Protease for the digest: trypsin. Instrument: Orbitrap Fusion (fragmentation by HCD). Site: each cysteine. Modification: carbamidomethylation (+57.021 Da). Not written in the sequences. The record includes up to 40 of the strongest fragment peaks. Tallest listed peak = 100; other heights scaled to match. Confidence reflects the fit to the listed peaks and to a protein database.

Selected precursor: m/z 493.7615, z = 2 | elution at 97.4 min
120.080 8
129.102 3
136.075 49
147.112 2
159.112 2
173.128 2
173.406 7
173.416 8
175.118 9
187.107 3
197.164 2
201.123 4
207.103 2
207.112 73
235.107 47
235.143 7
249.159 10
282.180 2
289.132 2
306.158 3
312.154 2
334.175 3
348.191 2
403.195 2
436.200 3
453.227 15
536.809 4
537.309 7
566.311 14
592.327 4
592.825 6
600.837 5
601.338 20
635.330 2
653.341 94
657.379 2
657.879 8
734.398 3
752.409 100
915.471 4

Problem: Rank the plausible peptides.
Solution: AYVSLFMR
Certainty: 99%

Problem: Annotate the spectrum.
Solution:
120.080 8 imm. F
129.102 3 unassigned
136.075 49 imm. Y
147.112 2 unassigned
159.112 2 internal-VS-28
173.128 2 internal-SL-28
173.406 7 unassigned
173.416 8 unassigned
175.118 9 y(1)
187.107 3 internal-VS
197.164 2 unassigned
201.123 4 internal-SL
207.103 2 unassigned
207.112 73 a(2)
235.107 47 b(2)
235.143 7 unassigned
249.159 10 unassigned
282.180 2 unassigned
289.132 2 y(2)-17
306.158 3 y(2)
312.154 2 unassigned
334.175 3 b(3)
348.191 2 internal-SLF
403.195 2 b(4)-18
436.200 3 y(3)-17
453.227 15 y(3)
536.809 4 unassigned
537.309 7 unassigned
566.311 14 y(4)
592.327 4 unassigned
592.825 6 unassigned
600.837 5 unassigned
601.338 20 unassigned
635.330 2 y(5)-18
653.341 94 y(5)
657.379 2 unassigned
657.879 8 unassigned
734.398 3 y(6)-18
752.409 100 y(6)
915.471 4 y(7)